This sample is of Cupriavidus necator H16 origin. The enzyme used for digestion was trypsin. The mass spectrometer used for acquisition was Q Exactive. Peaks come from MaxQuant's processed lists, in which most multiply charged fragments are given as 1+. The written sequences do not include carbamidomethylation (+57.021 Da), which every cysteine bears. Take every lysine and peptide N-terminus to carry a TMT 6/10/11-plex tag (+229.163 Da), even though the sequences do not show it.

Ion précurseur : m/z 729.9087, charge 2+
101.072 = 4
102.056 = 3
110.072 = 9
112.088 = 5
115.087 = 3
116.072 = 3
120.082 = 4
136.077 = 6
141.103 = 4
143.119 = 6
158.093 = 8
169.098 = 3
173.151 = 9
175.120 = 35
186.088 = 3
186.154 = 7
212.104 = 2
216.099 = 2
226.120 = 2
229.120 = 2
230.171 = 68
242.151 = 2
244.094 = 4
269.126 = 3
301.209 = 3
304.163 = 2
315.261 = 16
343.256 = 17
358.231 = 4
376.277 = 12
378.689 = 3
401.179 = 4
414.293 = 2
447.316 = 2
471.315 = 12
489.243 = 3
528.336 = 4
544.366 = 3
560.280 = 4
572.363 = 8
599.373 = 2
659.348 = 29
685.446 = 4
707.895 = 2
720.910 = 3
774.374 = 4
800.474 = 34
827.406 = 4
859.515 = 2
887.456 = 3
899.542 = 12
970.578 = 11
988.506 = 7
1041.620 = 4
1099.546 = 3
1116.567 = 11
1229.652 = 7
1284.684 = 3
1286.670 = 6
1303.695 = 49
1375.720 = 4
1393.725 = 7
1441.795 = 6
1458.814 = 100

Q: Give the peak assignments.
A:
- 175.120: y1
- 304.163: y2
- 489.243: y4
- 560.280: y5
- 659.348: y6
- 774.374: y7
- 887.456: y8
- 988.506: y9
- 1116.567: y10
- 343.256: b1
- 471.315: b2
- 572.363: b3
- 685.446: b4
- 800.474: b5
- 899.542: b6
- 970.578: b7
- 1041.620: b8
- 158.093: y1-NH3
- 401.179: y3-NH3
- 378.689: y7-H2O++
- 1099.546: y10-NH3
- 315.261: a1
- 544.366: a3
- 720.910: precursor-H2O++
- 1458.814: precursor
- 242.151: int VAA
- 101.072: imm(Q)
- 102.056: imm(E)
- 112.088: imm(R-NH3)
- 230.171: cleaved tag

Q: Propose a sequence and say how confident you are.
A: LQTIDVAANER, probability 99%

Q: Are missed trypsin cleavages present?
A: It has none.